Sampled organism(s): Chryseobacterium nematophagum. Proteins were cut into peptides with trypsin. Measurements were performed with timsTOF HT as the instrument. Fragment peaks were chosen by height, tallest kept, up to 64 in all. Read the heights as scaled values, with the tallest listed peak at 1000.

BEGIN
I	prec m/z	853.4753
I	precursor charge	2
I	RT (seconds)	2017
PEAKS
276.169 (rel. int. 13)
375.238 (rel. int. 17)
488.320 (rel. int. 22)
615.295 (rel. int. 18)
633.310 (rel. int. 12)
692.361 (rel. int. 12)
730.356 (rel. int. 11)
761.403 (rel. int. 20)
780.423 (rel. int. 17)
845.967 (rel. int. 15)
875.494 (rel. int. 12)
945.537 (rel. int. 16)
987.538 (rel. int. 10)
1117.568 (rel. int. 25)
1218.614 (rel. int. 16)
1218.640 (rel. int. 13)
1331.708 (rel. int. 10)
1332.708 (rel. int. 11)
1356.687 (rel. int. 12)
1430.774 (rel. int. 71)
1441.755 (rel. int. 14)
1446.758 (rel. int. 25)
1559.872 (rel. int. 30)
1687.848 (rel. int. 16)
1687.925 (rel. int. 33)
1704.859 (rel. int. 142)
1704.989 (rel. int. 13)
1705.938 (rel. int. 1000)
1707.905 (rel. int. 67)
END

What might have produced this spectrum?
FKVLTENIKDEELK (prob. 99%)

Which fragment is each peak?
- 276.169: b2+
- 375.238: b3+
- 488.320: b4+
- 615.295: y5-H2O+
- 633.310: y5+
- 761.403: y6+
- 780.423: b13++
- 945.537: b8+
- 1117.568: y9+
- 1218.614: y10+
- 1331.708: y11+
- 1332.708: y11+ M+1
- 1430.774: y12+
- 1446.758: b12+
- 1705.938: parent+

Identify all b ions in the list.
b2, b3, b4, b8, b12 and b13.

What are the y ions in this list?
y5, y6, y9, y10, y11 and y12.

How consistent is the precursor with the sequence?
Taking 853.4722 as the calculated m/z, the error equals +3.7 ppm.

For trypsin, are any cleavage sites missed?
2, on the C-terminal side of K2 and K9.